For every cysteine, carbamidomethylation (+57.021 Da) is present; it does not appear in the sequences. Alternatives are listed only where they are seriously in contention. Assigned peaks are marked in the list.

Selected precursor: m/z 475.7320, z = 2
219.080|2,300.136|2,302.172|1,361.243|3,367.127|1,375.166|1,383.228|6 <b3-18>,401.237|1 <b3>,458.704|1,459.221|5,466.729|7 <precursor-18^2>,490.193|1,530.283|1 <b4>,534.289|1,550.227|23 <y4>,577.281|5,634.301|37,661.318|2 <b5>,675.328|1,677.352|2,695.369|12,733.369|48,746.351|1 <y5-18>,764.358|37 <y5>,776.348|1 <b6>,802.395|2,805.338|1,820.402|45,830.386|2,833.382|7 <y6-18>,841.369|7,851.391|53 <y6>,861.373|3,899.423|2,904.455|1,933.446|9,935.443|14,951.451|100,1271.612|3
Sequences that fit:
1. VSK(hib)EMDR (probable)
Modifications: hydroxyisobutyrylation on K3; Calculated monoisotopic mass: 949.4539 Da; Explained intensity: 31%; Cleavages seen: 6 of 6; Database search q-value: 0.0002; Source protein: T-complex protein 1 subunit zeta (Cct6a, P80317); Protein positions: 139-145; Species: Mus musculus; Order taken from the database: none

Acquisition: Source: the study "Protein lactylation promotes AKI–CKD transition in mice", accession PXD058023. The analysed material came from Mus musculus. Experimental condition: material: kidney. Enzyme used for proteolysis: trypsin. Spectra from timsTOF Pro. Fragment m/z values are singly charged equivalents where a charge could be assigned, and as recorded otherwise.